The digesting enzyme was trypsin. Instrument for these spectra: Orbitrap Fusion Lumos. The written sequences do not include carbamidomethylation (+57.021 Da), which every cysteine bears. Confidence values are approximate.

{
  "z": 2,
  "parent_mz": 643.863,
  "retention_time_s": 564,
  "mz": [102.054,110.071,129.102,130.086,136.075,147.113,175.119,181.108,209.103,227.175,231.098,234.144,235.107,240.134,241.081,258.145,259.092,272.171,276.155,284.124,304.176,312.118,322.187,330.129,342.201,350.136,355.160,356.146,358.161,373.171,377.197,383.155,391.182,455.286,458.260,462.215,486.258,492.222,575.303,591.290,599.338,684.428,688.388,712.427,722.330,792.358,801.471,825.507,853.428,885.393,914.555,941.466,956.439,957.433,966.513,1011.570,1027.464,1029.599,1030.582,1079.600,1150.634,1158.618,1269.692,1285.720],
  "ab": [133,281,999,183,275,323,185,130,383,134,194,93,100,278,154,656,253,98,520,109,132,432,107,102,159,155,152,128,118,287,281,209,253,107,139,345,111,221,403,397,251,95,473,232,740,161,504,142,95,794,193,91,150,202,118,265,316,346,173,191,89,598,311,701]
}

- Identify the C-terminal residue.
  That is lysine (K).

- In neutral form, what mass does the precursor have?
  1285.711 Da, which is the difference m/z − 1.00728 multiplied by 2.

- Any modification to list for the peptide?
  No, none.

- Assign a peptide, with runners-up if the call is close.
  KEDILLLADEK, probability 99%

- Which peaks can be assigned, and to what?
  imm(E) = 102.054 | y1-H2O+ = 129.102 | y1-NH3+ = 130.086 | y1+ = 147.113 | b2-H2O+ = 240.134 | b2+ = 258.145 | y2+ = 276.155 | internal DIL = 342.201 | b3-H2O+ = 355.160 | b3-NH3+ = 356.146 | internal EDI = 358.161 | b3+ = 373.171 | y3+ = 391.182 | internal DILL = 455.286 | a4+ = 458.260 | y4+ = 462.215 | b4+ = 486.258 | y5+ = 575.303 | b5+ = 599.338 | a6+ = 684.428 | y6+ = 688.388 | b6+ = 712.427 | y7+ = 801.471 | b7+ = 825.507 | y8+ = 914.555 | b9+ = 1011.570 | y10+ = 1158.618
Likely interfering peptide: EEAAYMVDMAR (2+, m/z 643.28): y1+ = 175.119 | b2+ = 259.092 | b3+ = 330.129 | y3+ = 377.197 | y4+ = 492.222 | y5+ = 591.290 | y6+ = 722.330 | y7+ = 885.393 | y9+ = 1027.464